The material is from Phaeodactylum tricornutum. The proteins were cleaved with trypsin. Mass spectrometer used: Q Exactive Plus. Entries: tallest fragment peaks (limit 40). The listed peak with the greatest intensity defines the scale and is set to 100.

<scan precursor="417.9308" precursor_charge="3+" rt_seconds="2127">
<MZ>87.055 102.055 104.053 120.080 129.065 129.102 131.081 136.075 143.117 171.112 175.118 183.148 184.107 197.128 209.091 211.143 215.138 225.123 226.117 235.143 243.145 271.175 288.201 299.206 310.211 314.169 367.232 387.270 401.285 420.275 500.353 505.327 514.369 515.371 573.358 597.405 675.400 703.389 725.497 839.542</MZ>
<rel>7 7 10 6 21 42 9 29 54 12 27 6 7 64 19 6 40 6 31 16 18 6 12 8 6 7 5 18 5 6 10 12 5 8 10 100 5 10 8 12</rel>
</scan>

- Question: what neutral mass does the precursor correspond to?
  Mass (neutral) 1250.771 Da, computed as (m/z − 1.00728) × 3.

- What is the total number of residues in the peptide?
  The peptide has 11 residues.

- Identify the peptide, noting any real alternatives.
  EIGINKPIVIR
Match probability: 99%
Not ruled out: n/a

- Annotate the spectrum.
  175.12,y1
288.20,y2
387.27,y3
500.35,y4
597.41,y5
299.21,y5(2+)
725.50,y6
839.54,y7
420.28,y7(2+)
505.33,y9(2+)
271.18,y2-NH3
225.12,b2-H2O
102.06,a1
215.14,a2
310.21,int. PIV
87.06,imm N

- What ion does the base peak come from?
  m/z: 597.405 | Ion: y5 | Description: the last 5 residues (PIVIR), charge 1+

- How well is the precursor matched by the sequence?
  Computed m/z 417.9310, giving -0.4 ppm error.